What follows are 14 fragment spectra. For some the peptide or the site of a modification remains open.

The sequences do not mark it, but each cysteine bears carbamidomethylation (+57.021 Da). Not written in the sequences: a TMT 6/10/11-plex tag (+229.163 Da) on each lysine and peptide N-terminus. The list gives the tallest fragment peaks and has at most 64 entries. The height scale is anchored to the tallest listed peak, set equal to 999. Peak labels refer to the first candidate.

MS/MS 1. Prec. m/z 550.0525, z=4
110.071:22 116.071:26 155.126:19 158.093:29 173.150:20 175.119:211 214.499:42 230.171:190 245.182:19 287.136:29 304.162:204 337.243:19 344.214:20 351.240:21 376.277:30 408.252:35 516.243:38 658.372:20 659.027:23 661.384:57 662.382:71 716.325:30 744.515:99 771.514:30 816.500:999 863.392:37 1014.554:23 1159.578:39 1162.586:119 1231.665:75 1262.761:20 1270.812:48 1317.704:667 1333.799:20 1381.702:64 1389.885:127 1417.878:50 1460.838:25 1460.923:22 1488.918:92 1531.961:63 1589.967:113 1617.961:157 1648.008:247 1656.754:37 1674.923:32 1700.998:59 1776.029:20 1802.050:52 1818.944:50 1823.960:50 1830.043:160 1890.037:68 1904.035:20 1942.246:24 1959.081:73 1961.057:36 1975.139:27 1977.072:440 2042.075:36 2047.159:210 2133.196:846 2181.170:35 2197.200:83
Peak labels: b3 816.50, y9-CH4SO 1317.70, y1 175.12, y2 304.16, whole tag 230.17, b10-CH4SO 1830.04, b8 1617.96, a6 1389.89, a8 1589.97, b7 1488.92, precursor 2197.20, b11-CH4SO 1959.08, y9 1381.70, b9-CH4SO 1701.00, b6 1417.88, b5 1270.81, y4-CH4SO 516.24, y7-CH4SO 863.39, y6-CH4SO 716.33, y1-NH3 158.09, y2-NH3 287.14, a7 1460.92, b2²⁺ 351.24, b1 344.21
Match: NKDPKFAEM(ox)EER (secure, 99%)
Calculated monoisotopic mass: 2196.1817 Da
Cleavages seen: 9 of 11
Protein: Chromodomain-helicase-DNA-binding protein 4 (CHD4, Q14839)
Protein positions: 600-611

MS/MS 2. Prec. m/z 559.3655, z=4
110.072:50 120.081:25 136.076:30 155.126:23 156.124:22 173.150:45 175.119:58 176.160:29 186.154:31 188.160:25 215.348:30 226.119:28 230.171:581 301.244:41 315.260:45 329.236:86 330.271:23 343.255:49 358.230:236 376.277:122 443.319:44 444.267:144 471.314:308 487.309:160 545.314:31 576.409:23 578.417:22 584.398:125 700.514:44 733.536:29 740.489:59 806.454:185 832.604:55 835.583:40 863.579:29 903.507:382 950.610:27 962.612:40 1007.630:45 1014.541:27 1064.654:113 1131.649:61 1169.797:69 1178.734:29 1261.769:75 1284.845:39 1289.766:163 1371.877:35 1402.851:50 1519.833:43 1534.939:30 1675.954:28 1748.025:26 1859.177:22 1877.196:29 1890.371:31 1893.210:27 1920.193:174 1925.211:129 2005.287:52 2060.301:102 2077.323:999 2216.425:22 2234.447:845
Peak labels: precursor 2234.45, whole tag 230.17, b8 1289.77, y1 376.28, b6 1064.65, a8 1261.77, y3 832.60, b9 1402.85, b1 343.26, a1 315.26, b5 1007.63, b2 700.51, a3 835.58, y8 1284.85, y9 1371.88, imm. Y 136.08, y10 1534.94, y2 733.54, b3 863.58, b4 950.61, b11 1859.18
Match: IKYSGGPQIVKK (probable, 90%)
Calculated monoisotopic mass: 2233.4333 Da
Cleavages seen: 10 of 11
Protein: Serine/threonine-protein phosphatase 2A 56 kDa regulatory subunit delta isoform (PPP2R5D, Q14738)
Protein positions: 72-83

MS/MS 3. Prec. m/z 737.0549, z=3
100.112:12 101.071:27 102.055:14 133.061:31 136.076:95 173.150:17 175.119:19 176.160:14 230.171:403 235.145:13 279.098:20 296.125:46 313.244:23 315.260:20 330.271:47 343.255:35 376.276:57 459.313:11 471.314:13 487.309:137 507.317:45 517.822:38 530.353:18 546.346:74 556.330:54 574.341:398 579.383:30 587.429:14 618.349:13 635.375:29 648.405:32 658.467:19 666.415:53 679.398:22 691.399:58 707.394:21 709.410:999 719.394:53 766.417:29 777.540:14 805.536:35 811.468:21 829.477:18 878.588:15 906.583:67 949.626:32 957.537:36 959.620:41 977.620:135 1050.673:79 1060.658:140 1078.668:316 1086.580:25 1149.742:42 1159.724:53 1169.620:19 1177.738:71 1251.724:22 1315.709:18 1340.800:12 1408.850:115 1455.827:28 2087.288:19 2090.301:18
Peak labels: whole tag 230.17, imm. Y 136.08, y1 376.28, b4 666.42, y2 507.32, b6 957.54, b1 343.26, b4-H2O 648.41, b3 579.38, y3 635.38, y4 766.42, imm. Q 101.07, b7 1086.58, b5-H2O 811.47, a1 315.26, b8-H2O 1169.62, b5 829.48, imm. E 102.06, y3-NH3 618.35
Match: IHVSYQETQQMQMK (probable, 90%)
Calculated monoisotopic mass: 2208.1437 Da
Cleavages seen: 10 of 13
Protein: Kinectin (KTN1, Q86UP2)
Protein positions: 394-407

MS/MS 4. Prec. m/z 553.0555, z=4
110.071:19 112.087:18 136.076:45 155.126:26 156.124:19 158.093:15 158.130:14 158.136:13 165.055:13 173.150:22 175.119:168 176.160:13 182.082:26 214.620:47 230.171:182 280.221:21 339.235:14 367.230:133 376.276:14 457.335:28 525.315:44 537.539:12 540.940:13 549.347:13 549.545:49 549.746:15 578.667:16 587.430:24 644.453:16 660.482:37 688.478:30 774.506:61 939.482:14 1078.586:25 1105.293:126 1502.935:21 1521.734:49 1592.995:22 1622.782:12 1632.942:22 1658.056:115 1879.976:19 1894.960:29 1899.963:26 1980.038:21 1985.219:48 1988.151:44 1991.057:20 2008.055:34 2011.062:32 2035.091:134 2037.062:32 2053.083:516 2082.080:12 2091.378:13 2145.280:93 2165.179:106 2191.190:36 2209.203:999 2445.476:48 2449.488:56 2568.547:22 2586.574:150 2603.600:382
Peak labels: precursor 2209.20, whole tag 230.17, y1 175.12, b12 2035.09, y11 1521.73, a2 660.48, b2 688.48, y7 1078.59, b1 587.43, b9 1632.94, imm. R-NH3 112.09, b10³⁺ 578.67, y1-NH3 158.09, y12 1622.78
Match: KTPCGEGSKTWDR (probable, 90%)
Calculated monoisotopic mass: 2208.1930 Da
Cleavages seen: 6 of 12
Protein: Small ribosomal subunit protein uS10 (RPS20, P60866)
Protein positions: 67-79

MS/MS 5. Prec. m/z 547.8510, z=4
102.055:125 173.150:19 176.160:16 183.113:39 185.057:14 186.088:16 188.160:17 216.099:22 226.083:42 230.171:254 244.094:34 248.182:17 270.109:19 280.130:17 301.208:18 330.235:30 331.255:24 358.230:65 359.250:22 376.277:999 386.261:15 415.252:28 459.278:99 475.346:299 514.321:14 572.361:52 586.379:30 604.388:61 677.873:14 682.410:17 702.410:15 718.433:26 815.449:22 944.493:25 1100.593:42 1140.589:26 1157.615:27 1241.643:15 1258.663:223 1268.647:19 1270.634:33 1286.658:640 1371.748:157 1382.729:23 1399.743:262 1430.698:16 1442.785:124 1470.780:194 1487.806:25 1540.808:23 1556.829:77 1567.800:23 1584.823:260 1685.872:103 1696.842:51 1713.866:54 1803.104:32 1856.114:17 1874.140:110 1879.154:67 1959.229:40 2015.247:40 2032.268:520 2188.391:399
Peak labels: y1 376.28, precursor 2188.39, whole tag 230.17, imm. E 102.06, b2 415.25, y1-NH3 359.25, b1 301.21, b3 514.32
Match: ANVAKAEAEKIK (probable, 90%)
Calculated monoisotopic mass: 2187.3762 Da
Cleavages seen: 4 of 11
Protein: Large ribosomal subunit protein bL12m (MRPL12, P52815)
Protein positions: 174-185

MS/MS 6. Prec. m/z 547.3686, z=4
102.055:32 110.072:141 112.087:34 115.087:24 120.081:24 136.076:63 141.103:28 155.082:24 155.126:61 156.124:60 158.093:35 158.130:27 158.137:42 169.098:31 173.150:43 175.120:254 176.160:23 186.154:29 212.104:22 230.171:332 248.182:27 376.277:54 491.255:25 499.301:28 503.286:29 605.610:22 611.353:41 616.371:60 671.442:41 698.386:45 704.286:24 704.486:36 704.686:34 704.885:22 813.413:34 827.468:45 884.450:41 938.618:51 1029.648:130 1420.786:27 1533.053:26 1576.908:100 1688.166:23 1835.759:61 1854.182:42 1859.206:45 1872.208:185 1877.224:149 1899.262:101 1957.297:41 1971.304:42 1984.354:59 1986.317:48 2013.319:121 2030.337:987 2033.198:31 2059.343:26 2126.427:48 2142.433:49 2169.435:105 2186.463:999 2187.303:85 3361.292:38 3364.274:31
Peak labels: precursor 2186.46, whole tag 230.17, y1 175.12, b9 1899.26, y1-NH3 158.09, imm. R-NH3 112.09, y4 499.30, b7 1688.17
Match: TKKTLAKPNIR (probable, 90%)
Calculated monoisotopic mass: 2185.4446 Da
Cleavages seen: 3 of 10
Protein: Trifunctional enzyme subunit beta, mitochondrial (HADHB, P55084)
Protein positions: 42-52

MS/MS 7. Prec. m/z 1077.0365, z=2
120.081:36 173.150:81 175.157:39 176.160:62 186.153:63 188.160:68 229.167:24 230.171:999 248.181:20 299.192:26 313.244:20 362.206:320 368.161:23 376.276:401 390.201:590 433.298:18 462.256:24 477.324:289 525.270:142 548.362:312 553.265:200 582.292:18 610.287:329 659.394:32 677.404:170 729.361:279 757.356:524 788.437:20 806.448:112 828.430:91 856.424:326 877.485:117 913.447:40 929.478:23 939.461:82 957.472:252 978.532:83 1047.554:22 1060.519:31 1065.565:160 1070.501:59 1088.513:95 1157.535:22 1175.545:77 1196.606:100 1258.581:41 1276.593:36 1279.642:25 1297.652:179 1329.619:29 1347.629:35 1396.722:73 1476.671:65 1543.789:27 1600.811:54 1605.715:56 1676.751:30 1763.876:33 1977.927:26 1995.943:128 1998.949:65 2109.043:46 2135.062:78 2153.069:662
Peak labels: whole tag 230.17, precursor 2153.07, b1 390.20, b4 757.36, y1 376.28, b3 610.29, b5 856.42, a1 362.21, y3 548.36, y2 477.32, a4 729.36, b6 957.47, b2 553.27, y10 1297.65, y4 677.40, y8 1065.57, a2 525.27, y6 877.49, y5 806.45, y9 1196.61, b7 1088.51, a5 828.43, y7 978.53, b6-H2O 939.46, b8 1175.55, y11 1396.72, b11 1476.67, b7-H2O 1070.50, b12 1605.72, y13 1600.81, b9-H2O 1258.58, b9 1276.59, imm. F 120.08, b10 1347.63, y14 1763.88, y4-H2O 659.39, a7 1060.52, b13 1676.75, b10-H2O 1329.62, y12 1543.79, y10-H2O 1279.64, a6 929.48, int. YGF 368.16, b8-H2O 1157.54, y8-H2O 1047.55, y5-H2O 788.44, a3 582.29
Match: CYGFVTMSTAEEATK (secure, 99%)
Calculated monoisotopic mass: 2152.0586 Da
Cleavages seen: 14 of 14
Protein: Scaffold attachment factor B1 (SAFB, Q15424)
Protein positions: 448-462

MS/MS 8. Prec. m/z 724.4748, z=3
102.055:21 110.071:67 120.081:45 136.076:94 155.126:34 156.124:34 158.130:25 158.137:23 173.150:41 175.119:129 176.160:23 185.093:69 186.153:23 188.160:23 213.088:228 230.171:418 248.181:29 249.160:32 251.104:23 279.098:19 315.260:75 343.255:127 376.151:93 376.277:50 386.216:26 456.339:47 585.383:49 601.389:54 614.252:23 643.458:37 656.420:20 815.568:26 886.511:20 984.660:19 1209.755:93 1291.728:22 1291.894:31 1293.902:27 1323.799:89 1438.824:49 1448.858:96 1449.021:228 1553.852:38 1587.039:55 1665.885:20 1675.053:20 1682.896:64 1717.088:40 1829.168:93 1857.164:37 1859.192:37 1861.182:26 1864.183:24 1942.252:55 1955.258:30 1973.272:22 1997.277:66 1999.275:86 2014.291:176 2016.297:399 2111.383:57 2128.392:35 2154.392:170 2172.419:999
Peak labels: whole tag 230.17, y1 175.12, b1 343.26, y12 1829.17, a1 315.26, y10 1587.04, b3 585.38, b2 456.34, y7²⁺ 643.46, y5 815.57, imm. E 102.06, b6 886.51, b4 656.42
Match: LLEATELKGIKLR (probable, 90%)
Calculated monoisotopic mass: 2170.4022 Da
Cleavages seen: 7 of 12
Protein: Spectrin alpha chain, non-erythrocytic 1 (SPTAN1, Q13813)
Protein positions: 663-675

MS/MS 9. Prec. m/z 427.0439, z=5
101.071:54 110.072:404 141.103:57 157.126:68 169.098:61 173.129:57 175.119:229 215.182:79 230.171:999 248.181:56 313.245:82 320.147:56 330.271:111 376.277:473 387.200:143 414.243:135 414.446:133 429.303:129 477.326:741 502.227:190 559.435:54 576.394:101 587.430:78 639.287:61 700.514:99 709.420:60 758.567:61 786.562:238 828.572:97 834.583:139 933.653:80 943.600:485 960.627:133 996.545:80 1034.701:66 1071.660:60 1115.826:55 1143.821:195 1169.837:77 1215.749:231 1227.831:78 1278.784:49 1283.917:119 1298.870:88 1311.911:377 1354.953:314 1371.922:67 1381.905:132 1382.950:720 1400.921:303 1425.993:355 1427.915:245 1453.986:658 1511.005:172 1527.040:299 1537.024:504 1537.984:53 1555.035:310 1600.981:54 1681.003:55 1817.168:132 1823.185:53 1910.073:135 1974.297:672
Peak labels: whole tag 230.17, b4 943.60, imm. H 110.07, y1 175.12, y4-CH4SO 502.23, y3-CH4SO 387.20, precursor-CH4SO⁵⁺ 414.24, precursor-CH4SO⁵⁺ 13C 414.45, b2 700.51, b3 828.57, y6-CH4SO 996.55, b1 587.43, y5-CH4SO 639.29, b5 1071.66, b8 1681.00, a1 559.44, imm. Q 101.07
Match: KLQDQKHDM(ox)ER (probable, 90%)
Calculated monoisotopic mass: 2130.1824 Da
Cleavages seen: 7 of 10
Protein: Cytospin-A (SPECC1L, Q69YQ0)
Protein positions: 720-730

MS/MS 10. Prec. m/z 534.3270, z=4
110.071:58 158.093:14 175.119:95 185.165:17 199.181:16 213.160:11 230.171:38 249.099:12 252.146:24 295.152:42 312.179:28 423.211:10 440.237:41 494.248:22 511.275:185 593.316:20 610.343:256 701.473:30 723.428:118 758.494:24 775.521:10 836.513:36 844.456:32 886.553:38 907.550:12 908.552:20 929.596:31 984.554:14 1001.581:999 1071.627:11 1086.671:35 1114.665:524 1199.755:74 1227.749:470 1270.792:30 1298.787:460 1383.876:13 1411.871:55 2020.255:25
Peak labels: b5 1001.58, b6 1114.67, b7 1227.75, b8 1298.79, y5 610.34, y4 511.28, y6 723.43, y1 175.12, a7 1199.76, imm. H 110.07, b9 1411.87, y2-NH3 295.15, y3 440.24, whole tag 230.17, b4 886.55, y7 836.51, a6 1086.67, a8 1270.79, b2 701.47, y2 312.18, b3 758.49, y4-NH3 494.25, y5-NH3 593.32, int. IV-CO 185.17, b5-NH3 984.55, y1-NH3 158.09, a9 1383.88, y8 907.55, int. IV 213.16, y3-NH3 423.21
Match: NKGQDLLALIVAQHR (secure, 99%)
Calculated monoisotopic mass: 2133.2788 Da
Cleavages seen: 13 of 14
Protein: Chromodomain-helicase-DNA-binding protein 1-like (CHD1L, Q86WJ1)
Protein positions: 792-806

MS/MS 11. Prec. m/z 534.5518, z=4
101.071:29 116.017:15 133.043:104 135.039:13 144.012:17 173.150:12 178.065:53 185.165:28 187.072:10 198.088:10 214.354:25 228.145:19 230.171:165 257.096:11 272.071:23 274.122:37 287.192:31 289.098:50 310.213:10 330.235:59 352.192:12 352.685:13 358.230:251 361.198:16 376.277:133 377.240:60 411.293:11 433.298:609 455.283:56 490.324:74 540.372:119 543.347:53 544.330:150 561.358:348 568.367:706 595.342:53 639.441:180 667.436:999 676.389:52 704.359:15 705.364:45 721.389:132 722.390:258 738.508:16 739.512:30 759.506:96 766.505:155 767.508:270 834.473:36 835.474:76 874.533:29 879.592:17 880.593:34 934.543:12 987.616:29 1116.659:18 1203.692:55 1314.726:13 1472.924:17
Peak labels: b3 561.36, whole tag 230.17, y5 759.51, b2 490.32, b1 377.24, y9 1203.69, b3-H2O 543.35, b4 676.39, y6 874.53, imm. Q 101.07, y7 987.62, y8 1116.66, y10-NH3 1314.73
Match: FLADQQSEIDGLKGR (secure, 99%)
Calculated monoisotopic mass: 2134.1788 Da
Cleavages seen: 9 of 14
Protein: Nucleoprotein TPR (TPR, P12270)
Protein positions: 28-42

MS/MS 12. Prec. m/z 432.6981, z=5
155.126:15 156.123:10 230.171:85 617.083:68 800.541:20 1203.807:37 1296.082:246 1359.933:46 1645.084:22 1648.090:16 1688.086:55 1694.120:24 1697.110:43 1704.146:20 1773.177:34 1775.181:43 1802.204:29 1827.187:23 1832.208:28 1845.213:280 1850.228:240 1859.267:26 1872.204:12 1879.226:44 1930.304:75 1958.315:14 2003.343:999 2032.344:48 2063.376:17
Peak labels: whole tag 230.17, y6 1359.93, y9 1859.27, b4 800.54
Match: AAAKPKKATK (uncertain, 60%)

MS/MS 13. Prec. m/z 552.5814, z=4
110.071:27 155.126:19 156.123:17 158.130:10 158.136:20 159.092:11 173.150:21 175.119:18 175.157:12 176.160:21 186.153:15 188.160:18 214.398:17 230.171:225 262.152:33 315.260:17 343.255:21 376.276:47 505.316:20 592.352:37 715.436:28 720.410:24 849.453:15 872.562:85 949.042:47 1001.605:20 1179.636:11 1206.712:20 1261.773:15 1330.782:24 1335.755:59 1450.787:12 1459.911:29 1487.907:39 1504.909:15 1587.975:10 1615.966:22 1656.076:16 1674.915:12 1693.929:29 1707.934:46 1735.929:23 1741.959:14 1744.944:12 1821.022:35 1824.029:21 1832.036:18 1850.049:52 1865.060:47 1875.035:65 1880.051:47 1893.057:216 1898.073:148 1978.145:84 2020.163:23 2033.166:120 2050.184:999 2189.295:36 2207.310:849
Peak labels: precursor 2207.31, whole tag 230.17, b4 872.56, y7 1335.76, y1 376.28, y10 1865.06, b7 1487.91, y3 592.35, a7 1459.91, y4 720.41, b8 1615.97, b1 343.26, b5 1001.61, y6 1206.71, y2 505.32, b10 1832.04, a1 315.26, y5 849.45, y8 1450.79, a8 1587.98
Match: LGKDEKEQSEK (probable, 90%)
Calculated monoisotopic mass: 2206.2980 Da
Cleavages seen: 9 of 10
Protein: Nipped-B-like protein (NIPBL, Q6KC79)
Protein positions: 331-341

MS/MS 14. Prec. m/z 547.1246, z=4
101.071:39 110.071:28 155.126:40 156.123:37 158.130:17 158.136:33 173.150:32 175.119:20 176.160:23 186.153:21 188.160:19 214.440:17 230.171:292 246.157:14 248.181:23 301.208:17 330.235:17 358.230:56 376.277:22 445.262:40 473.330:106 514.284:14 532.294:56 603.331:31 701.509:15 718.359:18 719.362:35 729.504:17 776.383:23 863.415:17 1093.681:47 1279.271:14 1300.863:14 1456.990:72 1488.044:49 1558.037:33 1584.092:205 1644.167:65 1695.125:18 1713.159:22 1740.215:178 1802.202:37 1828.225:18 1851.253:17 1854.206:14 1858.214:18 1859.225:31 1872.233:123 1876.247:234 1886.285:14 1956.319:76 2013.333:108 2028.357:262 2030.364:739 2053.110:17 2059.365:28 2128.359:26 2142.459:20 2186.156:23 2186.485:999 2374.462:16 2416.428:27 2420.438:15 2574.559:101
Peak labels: whole tag 230.17, y2 473.33, y7 1456.99, b8 1713.16, y1 376.28, b1 301.21, b3 729.50, a3 701.51
Match: AAKPKTAKPK (probable, 90%)
Calculated monoisotopic mass: 2184.4696 Da
Cleavages seen: 4 of 9
Protein: Histone H1.4 (H1-4, P10412)
Protein positions: 198-207

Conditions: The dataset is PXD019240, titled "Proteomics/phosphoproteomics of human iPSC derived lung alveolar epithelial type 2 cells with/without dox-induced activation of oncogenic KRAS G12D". This one is from Homo sapiens. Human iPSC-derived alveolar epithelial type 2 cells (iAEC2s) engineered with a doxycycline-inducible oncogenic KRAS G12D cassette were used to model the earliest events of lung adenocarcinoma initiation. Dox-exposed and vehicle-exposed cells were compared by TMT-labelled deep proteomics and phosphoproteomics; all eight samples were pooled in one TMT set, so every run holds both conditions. The sample was digested using trypsin. Recorded on Q Exactive HF-X. Peaks come from MaxQuant's processed lists, in which most multiply charged fragments are given as 1+.